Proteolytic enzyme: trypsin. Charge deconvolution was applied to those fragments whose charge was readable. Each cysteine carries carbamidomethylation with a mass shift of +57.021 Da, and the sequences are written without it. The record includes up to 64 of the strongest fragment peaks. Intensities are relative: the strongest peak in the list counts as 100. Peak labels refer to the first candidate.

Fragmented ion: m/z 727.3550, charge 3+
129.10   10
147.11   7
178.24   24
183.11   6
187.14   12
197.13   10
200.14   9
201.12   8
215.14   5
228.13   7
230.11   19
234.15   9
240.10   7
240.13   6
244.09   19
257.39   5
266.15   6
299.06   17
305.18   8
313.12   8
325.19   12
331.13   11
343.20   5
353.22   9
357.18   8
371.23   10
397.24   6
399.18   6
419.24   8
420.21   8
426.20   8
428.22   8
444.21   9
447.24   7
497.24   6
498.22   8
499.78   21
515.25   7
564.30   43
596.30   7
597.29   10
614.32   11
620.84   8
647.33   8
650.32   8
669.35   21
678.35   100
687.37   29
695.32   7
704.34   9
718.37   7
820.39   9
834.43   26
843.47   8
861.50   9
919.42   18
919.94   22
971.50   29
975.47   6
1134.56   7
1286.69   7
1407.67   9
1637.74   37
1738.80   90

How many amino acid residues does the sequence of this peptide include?
Peptide length = 20 residues.

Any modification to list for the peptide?
No, there is none to report.

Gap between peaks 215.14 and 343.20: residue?
Subtraction gives 128.06, which matches the residue mass of glutamine (Q) (128.06).

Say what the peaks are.
129.10 [y1-H2O], 147.11 [y1], 187.14 [a2], 197.13 [b2-H2O], 215.14 [b2], 234.15 [y2], 305.18 [y3], 325.19 [b3-H2O], 343.20 [b3], 420.21 [y4], 669.35 [y7-H2O], 687.37 [y7], 695.32 [y13-H2O++], 704.34 [y13++], 834.43 [y8], 919.42 [y17++], 971.50 [y9], 1134.56 [y10], 1407.67 [y13], 1637.74 [y15], 1738.80 [y16]

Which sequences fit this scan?
  LTQVTTEDGTYHFGPLDASK, 99%